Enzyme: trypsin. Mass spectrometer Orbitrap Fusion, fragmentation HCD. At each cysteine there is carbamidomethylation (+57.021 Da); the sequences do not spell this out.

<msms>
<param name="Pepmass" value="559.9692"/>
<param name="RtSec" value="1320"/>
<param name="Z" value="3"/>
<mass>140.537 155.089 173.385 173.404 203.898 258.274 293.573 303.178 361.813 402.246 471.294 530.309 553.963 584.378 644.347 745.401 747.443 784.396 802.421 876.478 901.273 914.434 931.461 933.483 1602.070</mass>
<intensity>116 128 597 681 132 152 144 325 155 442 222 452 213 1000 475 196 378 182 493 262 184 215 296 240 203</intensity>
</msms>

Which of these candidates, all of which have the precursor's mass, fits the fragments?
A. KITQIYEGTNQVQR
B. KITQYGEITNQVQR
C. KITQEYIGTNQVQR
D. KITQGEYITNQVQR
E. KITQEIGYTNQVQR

Answer: A
Matches among the b and y ions: 11 for A, 6 for B, 8 for C, 6 for D and 6 for E.

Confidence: confident, 99%
Peak annotations:
mz,ion
303.178,y2
402.246,y3
530.309,y4
644.347,y5
745.401,y6
802.421,y7
931.461,y8
471.294,b4
584.378,b5
747.443,b6
876.478,b7
914.434,y8-NH3
553.963,precursor-H2O+++